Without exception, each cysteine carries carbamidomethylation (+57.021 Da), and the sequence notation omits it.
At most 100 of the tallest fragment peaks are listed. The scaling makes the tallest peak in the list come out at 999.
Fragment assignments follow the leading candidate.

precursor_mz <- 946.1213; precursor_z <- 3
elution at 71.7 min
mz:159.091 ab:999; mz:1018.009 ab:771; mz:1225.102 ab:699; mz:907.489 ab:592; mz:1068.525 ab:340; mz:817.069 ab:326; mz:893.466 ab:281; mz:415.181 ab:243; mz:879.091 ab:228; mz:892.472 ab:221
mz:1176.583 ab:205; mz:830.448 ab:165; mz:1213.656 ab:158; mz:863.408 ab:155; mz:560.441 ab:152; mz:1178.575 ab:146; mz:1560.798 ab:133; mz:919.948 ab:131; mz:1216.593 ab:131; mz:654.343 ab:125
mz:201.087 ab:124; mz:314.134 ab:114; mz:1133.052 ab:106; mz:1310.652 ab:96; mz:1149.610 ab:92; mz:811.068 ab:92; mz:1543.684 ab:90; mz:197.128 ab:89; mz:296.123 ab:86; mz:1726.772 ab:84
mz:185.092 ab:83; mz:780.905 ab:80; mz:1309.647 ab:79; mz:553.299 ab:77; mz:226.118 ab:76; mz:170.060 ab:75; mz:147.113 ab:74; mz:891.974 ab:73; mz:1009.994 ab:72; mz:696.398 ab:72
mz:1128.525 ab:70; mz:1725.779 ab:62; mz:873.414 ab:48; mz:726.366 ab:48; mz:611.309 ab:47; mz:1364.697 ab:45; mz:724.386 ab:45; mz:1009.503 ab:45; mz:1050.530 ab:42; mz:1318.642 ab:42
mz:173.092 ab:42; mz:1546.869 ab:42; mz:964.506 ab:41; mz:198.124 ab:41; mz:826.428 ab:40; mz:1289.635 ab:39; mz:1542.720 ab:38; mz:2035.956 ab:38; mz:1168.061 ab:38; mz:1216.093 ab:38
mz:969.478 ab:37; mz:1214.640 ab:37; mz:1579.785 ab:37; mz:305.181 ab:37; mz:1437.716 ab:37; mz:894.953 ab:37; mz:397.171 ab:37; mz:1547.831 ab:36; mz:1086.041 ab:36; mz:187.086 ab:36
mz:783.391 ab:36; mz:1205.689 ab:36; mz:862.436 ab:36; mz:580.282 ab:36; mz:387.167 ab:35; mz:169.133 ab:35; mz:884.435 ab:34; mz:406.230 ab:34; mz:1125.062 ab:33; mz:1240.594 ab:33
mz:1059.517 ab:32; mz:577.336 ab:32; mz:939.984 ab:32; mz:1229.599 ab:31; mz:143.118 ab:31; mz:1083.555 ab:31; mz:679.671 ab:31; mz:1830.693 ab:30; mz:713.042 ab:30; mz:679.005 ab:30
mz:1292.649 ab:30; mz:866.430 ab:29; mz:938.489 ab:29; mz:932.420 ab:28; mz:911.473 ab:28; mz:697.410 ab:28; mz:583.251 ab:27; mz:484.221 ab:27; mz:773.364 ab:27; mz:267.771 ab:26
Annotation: 147.11 [y1 +K]; 305.18 [y3 +SA]; 406.23 [y4 +T]; 553.30 [y5 +F]; 654.34 [y6 +T]; 907.49 [y9 +PGV]; 1149.61 [y12 +GGK]; 1309.65 [y13 +C]; 1437.72 [y14 +Q]; 783.39 [y15++ +Q]; 863.41 [y16++ +C]; 919.95 [y17++ +L]; 969.48 [y18++ +V]; 1018.01 [y19++ +P]; 1068.53 [y20++ +T]; 1133.05 [y21++ +E]; 1176.58 [y22++ +S]; 1225.10 [y23++ +P]; 817.07 [y23+++]; 879.09 [y24+++ +W]; 201.09 [b2 +AE]; 387.17 [b3 +W]; 484.22 [b4 +P]; 1292.65 [y13-NH3]; 1009.50 [y19-NH3++]; 1059.52 [y20-H2O++]; 1168.06 [y22-NH3++]; 1216.09 [y23-H2O++]; 1216.59 [y23-NH3++]; 173.09 [a2]; 169.13 [int. PV-CO]; 185.09 [int. PS]; 197.13 [int. PV]; 296.12 [int. PSE-H2O]; 314.13 [int. PSE]; 415.18 [int. PSET]; 159.09 [immonium W]; 1310.65 [y13 13C]
Putative peptide: AEWPSETPVLCQQCGGKPGVTFTSAK with an M+1 precursor
How sure: 90%
Bond coverage: 19 of 25; Source protein: (E3-independent) E2 ubiquitin-conjugating enzyme (UBE2O, Q9C0C9); Residues: 900-925; Protein's organism: Homo sapiens; Neutral mass: 2835.342 Da (M+1 peak); Residues the ladder does not order: A1-E2, G15-K17, P18-V20, S24-A25

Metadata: Sample: Homo sapiens. The sample: strain: NB4; material: cells; medium: RPMI-1640; method: label-free nanoLC-MS/MS, Q Exactive, Top10 HCD. Proteins were digested with trypsin. For these spectra the fragmentation method was HCD.